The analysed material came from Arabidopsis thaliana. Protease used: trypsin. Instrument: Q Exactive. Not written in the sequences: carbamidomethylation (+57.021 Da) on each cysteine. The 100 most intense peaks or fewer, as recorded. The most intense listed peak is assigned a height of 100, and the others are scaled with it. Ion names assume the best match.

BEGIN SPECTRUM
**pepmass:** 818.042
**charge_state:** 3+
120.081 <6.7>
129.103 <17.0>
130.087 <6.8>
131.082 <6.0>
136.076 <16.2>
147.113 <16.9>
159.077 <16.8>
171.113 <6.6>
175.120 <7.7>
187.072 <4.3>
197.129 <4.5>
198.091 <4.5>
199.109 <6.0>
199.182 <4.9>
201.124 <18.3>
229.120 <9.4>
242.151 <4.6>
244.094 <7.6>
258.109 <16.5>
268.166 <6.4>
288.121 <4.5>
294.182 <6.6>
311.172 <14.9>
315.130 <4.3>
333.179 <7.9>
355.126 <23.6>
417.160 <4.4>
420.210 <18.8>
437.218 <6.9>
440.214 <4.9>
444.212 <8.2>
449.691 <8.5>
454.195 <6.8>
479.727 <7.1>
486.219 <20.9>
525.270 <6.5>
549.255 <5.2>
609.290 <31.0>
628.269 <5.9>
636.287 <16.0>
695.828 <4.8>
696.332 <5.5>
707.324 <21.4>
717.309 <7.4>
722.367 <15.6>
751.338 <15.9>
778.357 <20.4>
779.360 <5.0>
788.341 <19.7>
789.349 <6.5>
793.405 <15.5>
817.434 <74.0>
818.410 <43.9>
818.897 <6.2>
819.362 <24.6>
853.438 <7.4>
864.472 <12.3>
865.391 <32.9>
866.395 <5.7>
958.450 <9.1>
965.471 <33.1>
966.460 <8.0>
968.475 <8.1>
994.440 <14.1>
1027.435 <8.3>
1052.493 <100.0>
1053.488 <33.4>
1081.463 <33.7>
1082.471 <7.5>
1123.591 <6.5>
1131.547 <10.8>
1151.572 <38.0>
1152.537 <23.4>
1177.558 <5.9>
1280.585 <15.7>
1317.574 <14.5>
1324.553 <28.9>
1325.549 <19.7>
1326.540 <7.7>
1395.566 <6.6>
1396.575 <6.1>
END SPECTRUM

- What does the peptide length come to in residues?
  27 residues in total.

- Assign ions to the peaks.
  {"147.11": "y1 +K", "333.18": "y3 +GE", "420.21": "y4 +S", "549.26": "y5 +E", "636.29": "y6 +S", "707.32": "y7 +A", "778.36": "y8 +A", "865.39": "y9 +S", "994.44": "y10 +E", "1081.46": "y11 +S", "1324.55": "y14 +GDA", "1395.57": "y15 +A", "159.08": "b2 +SA", "288.12": "b3 +E", "417.16": "b4 +E", "717.31": "b8", "788.34": "b9 +A", "958.45": "b11 +VA", "129.10": "y1-18", "130.09": "y1-17", "966.46": "y22-17(2+)", "628.27": "b7-18", "131.08": "a2", "242.15": "internal AAV", "244.09": "internal AGD", "315.13": "internal AGDA", "779.36": "y8 13C", "789.35": "b9 13C", "866.40": "y9 13C", "1082.47": "y11 13C", "1325.55": "y14 13C", "1396.58": "y15 13C"}

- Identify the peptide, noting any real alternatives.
  SAEESAAAAVAVAGDASESAASESGEK [very strong, 99%]